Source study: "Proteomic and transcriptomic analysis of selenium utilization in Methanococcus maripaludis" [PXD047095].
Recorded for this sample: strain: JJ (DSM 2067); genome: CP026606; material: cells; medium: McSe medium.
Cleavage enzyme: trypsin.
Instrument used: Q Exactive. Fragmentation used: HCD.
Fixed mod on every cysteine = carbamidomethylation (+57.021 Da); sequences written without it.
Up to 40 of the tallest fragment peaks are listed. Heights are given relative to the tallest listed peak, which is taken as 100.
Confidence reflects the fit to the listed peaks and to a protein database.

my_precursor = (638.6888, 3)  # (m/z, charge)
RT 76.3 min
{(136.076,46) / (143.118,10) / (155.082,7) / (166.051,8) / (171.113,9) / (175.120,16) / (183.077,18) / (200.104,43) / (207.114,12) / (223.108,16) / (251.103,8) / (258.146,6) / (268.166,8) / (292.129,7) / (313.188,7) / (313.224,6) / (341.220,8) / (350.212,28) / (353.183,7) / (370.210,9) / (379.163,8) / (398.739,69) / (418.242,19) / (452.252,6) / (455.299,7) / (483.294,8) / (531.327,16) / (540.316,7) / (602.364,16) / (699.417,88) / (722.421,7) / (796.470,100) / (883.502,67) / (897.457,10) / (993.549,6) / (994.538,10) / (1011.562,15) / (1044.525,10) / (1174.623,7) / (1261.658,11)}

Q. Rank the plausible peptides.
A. AQLGIGISYQSPPAISGVR [secure]

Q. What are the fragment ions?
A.
m/z 136.08: imm(Y)
m/z 143.12: int LG-CO
m/z 171.11: int LG
m/z 175.12: y1
m/z 183.08: b2-NH3
m/z 200.10: b2
m/z 223.11: int SY-CO
m/z 251.10: int SY
m/z 258.15: int GIS
m/z 292.13: int YQ
m/z 313.19: b3
m/z 341.22: int LGIG
m/z 350.21: y7^2+
m/z 353.18: b4-NH3
m/z 370.21: b4
m/z 379.16: int SYQ
m/z 398.74: y8^2+
m/z 418.24: y4
m/z 455.30: a5
m/z 483.29: b5
m/z 531.33: y5
m/z 540.32: b6
m/z 602.36: y6
m/z 699.42: y7
m/z 722.42: b8-H2O
m/z 796.47: y8
m/z 883.50: y9
m/z 993.55: y10-H2O
m/z 994.54: y10-NH3
m/z 1011.56: y10
m/z 1174.62: y11
m/z 1261.66: y12

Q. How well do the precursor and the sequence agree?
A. From the calculated m/z, 638.6863, an error of +3.9 ppm follows.